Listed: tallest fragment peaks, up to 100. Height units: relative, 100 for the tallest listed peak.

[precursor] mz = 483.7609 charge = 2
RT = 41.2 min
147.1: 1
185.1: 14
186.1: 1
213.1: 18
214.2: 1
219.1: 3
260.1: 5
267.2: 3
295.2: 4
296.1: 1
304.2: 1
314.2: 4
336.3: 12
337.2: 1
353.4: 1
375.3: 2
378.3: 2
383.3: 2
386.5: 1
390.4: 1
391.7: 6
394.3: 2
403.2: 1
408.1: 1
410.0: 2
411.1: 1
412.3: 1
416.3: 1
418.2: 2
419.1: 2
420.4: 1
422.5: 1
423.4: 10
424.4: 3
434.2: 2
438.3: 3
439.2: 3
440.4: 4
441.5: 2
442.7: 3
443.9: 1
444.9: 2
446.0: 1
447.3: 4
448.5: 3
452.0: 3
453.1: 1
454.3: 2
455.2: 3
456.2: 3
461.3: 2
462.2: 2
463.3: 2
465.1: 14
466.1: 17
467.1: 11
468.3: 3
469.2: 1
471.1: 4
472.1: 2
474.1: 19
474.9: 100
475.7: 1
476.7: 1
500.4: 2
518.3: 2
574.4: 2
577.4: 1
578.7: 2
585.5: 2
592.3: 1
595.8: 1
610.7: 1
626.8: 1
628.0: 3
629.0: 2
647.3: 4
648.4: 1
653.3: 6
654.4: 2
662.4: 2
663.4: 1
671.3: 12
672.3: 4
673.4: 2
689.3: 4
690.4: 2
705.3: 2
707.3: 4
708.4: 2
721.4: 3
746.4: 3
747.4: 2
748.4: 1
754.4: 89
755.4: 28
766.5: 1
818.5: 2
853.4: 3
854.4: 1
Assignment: IVTYDDLK [very strong, 98%]
Chemical formula: C44H71N9O15; Intensity explained: 53%; Precursor neutral mass: 965.507 Da
Peak identities:
185.1  a2
213.1  b2
260.1  y2
314.2  b3
474.9  precursor-H2O++
574.4  b5-H2O
653.3  y5
654.4  y5 13C
689.3  b6-H2O
690.4  b6-H2O 13C
707.3  b6
708.4  b6 13C
754.4  y6
755.4  y6 13C
853.4  y7
854.4  y7 13C

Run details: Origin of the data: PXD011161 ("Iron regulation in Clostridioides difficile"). Sample species: Clostridioides difficile 050-P50-2011. Sample details: material: cells (cytoplasmic proteome); genotype: wild type; treatment: high iron; dose: 15 µM iron; time: exponential growth phase; medium: Clostridium difficile minimal medium (CDMM). Protease used: trypsin. How were the spectra acquired? On LTQ Orbitrap Elite, using CID. MS2 resolution: low (0.5 m/z tolerance).